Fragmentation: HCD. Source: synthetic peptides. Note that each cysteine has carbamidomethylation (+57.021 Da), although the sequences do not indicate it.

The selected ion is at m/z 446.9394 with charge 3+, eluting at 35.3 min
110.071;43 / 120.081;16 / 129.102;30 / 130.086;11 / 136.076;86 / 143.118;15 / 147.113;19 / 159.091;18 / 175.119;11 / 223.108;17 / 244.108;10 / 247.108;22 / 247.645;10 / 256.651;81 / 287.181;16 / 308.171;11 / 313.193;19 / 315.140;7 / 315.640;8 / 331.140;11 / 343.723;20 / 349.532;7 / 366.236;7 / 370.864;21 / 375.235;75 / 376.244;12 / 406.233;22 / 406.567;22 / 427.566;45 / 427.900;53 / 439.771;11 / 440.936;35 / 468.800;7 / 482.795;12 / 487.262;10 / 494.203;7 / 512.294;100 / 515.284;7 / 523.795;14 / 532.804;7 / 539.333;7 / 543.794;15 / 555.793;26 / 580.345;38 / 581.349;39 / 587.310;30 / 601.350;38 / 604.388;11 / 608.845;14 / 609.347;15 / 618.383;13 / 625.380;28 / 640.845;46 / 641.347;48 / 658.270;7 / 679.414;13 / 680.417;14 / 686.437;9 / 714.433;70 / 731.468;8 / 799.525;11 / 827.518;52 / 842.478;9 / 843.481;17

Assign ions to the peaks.
175.119 (y1) | 375.235 (y3) | 512.294 (y4) | 256.651 (y4^2+) | 625.380 (y5) | 313.193 (y5^2+) | 604.388 (y10^2+) | 601.350 (b5) | 714.433 (b6) | 827.518 (b7) | 482.795 (b8^2+) | 247.645 (y4-H2O^2+) | 539.333 (y9-NH3^2+) | 686.437 (a6) | 799.525 (a7) | 440.936 (precursor-H2O^3+) | 110.071 (imm H)

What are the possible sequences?
MLRSLLLHSLR
Estimated confidence: 99%
Probably mixed in: YSGWYVGFTKK (3+, m/z 445.90): 147.113 (y1) | 494.203 (b4) | 580.345 (y5) | 679.414 (y6) | 842.478 (y7)